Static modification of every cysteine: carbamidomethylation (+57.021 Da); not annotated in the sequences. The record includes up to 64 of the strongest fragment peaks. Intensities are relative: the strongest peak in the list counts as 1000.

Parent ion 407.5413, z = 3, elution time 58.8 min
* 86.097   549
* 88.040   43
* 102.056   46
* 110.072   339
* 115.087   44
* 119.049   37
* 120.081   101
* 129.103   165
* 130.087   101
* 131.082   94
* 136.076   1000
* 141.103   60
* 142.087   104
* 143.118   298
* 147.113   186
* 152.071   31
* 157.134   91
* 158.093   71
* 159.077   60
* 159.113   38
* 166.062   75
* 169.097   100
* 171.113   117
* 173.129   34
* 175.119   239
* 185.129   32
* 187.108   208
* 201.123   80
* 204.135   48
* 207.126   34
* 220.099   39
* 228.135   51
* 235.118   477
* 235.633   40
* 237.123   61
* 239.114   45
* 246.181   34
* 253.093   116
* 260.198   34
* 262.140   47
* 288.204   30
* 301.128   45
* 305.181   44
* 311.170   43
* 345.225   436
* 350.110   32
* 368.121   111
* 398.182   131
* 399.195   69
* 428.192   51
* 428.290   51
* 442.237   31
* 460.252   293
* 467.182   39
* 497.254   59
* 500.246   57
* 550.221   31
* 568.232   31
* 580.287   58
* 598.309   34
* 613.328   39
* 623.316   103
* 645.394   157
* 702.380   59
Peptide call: PHYVTYDGLR
How sure: high
Mods: none; Molecular formula: C56H81N15O16; Mass error: +2.9 ppm; Matched intensity: 60%; Bonds covered: 8 of 9; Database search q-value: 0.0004; Observed mass: 1219.602 Da; Order not fixed by the main ion series: P1-H2
Peak assignments: 136.08 immonium Y, 86.10 immonium L/I, 235.12 b_2, 345.23 y_3, 110.07 immonium H, 143.12 internal GL-CO, 460.25 y_4, 175.12 y_1, 398.18 b_3, 171.11 internal GL, 623.32 y_5, 201.12 internal VT, 158.09 y_1-NH3, 497.25 b_4, 580.29 b_5-H2O, 301.13 internal HY, 88.04 immonium D, 173.13 internal VT-CO, 207.13 a_2, 442.24 y_4-H2O, 288.20 y_2

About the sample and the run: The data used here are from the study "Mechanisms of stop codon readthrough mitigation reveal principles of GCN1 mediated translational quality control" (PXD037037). Species listed for the study: Caenorhabditis elegans and Homo sapiens. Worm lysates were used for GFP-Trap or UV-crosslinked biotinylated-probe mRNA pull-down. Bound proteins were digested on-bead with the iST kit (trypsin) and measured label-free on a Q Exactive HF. The digestion used trypsin. The measurements used Q Exactive HF as the mass spectrometer and HCD for fragmentation.